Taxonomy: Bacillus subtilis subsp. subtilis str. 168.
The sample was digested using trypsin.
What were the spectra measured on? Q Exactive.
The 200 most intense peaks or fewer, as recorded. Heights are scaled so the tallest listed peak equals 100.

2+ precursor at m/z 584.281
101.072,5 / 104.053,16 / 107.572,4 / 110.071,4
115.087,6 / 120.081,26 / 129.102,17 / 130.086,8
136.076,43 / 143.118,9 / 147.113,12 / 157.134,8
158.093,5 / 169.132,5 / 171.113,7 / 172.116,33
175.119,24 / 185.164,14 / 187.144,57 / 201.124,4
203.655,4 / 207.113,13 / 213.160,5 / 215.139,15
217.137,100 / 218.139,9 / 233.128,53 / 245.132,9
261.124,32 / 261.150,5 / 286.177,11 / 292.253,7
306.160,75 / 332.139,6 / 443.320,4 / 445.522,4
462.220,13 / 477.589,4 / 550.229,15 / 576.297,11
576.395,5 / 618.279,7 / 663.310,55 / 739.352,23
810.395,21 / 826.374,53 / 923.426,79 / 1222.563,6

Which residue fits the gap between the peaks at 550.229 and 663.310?
The gap is 113.081, which matches leucine or isoleucine (L/I), residue mass 113.084.

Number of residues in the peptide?
Length: 9 residues.

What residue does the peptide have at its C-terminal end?
R, arginine.

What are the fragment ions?
mz,ion
175.119,y1
306.160,y2
550.229,y4
663.310,y5
826.374,y6
923.426,y7
462.220,y7^2
245.132,b2
158.093,y1-NH3
217.137,a2
233.128,int(PY-CO)
261.124,int(PY)
618.279,int(PYIED)
104.053,M immonium
136.076,Y immonium
218.139,a2 isotope

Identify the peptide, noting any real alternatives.
  MLPYIEDMR: 0.99